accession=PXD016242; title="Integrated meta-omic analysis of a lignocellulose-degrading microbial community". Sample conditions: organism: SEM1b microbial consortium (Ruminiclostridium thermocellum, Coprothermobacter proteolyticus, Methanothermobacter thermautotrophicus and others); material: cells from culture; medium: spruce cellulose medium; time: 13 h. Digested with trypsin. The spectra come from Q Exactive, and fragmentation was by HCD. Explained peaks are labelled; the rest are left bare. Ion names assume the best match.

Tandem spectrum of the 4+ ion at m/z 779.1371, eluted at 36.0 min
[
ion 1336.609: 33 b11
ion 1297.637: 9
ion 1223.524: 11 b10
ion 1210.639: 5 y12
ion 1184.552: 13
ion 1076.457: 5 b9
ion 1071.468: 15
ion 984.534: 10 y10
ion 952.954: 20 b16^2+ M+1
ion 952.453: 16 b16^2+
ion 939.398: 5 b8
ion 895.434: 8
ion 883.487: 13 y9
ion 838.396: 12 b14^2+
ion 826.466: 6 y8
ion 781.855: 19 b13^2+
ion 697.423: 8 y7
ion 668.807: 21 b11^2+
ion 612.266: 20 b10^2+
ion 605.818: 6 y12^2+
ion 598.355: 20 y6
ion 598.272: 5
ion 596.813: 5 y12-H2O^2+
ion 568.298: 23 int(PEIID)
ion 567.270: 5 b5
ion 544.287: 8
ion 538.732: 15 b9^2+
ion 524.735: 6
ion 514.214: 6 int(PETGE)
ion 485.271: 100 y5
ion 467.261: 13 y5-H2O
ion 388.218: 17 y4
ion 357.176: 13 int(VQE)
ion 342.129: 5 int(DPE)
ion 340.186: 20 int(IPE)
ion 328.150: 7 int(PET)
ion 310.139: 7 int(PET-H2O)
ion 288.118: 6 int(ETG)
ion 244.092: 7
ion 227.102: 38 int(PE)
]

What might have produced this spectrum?
1. C[Carbamidomethyl]GLHVQEDHFIPEIIDPETGEVLPPGSK	high, 99%

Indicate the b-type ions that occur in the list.
b5, b8, b9, b10, b11, b13, b14 and b16.

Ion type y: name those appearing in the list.
y4, y5, y6, y7, y8, y9, y10 and y12.